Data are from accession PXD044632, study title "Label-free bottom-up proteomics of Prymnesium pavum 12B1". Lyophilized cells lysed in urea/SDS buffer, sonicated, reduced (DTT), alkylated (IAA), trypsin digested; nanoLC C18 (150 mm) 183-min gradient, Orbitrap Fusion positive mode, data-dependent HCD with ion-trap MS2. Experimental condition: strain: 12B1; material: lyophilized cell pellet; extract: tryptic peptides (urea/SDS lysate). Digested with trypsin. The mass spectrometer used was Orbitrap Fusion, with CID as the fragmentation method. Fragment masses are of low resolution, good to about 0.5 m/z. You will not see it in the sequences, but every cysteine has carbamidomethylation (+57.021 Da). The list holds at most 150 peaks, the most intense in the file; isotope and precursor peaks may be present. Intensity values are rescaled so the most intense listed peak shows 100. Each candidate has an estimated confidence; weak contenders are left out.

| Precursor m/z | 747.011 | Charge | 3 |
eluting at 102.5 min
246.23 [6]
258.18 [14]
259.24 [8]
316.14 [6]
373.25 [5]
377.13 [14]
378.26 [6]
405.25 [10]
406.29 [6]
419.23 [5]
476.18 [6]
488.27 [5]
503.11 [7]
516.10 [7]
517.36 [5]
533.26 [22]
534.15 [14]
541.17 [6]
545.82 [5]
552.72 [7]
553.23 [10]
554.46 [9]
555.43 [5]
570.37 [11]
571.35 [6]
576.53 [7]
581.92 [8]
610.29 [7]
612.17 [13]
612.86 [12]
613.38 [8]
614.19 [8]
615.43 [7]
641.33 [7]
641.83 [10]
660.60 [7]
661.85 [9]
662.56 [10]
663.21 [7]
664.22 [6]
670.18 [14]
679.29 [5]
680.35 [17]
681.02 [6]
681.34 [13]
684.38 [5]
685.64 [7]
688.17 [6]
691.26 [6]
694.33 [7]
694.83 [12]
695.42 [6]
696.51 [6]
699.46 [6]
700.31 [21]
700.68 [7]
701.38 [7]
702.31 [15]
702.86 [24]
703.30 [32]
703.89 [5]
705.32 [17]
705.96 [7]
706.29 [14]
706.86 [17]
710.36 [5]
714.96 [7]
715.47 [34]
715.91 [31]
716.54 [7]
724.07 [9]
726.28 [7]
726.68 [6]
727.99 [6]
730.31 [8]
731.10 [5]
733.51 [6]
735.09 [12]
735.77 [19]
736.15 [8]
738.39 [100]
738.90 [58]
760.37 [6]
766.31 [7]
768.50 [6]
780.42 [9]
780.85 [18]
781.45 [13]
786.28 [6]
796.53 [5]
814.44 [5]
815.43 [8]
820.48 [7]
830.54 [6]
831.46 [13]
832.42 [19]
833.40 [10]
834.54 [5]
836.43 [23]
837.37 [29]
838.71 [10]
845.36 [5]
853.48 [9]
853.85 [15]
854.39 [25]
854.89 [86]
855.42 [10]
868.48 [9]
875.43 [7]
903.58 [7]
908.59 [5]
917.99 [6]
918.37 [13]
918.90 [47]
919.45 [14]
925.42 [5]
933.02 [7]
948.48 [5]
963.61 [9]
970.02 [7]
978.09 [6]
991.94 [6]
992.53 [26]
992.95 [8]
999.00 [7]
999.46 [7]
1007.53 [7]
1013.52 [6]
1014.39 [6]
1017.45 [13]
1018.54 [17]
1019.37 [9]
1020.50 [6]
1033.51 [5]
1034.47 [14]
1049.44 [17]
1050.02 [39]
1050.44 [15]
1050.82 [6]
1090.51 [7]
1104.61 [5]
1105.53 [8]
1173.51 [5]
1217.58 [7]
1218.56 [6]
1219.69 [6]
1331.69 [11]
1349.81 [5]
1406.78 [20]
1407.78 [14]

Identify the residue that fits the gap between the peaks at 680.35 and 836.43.
Taking the difference yields 156.08, in agreement with arginine (R), residue mass 156.10.

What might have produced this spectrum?
* AADFQFRPM(ox)AADAMSYFVGK, probability 98%

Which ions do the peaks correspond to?
700.31 y6; 831.46 y7; 1017.45 y9; 702.31 y13^2; 780.85 y14^2; 854.39 y15^2; 918.37 y16^2; 1049.44 y18^2; 258.18 b3; 405.25 b4; 533.26 b5; 680.35 b6; 836.43 b7; 705.32 b13^2; 1018.54 b18^2

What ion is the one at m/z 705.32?
It is b13^2 at m/z 705.32: the first 13 residues (AADFQFRPMAADA), charge 2+.

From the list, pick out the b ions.
b3, b4, b5, b6, b7, b13 and b18.

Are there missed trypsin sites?
Zero.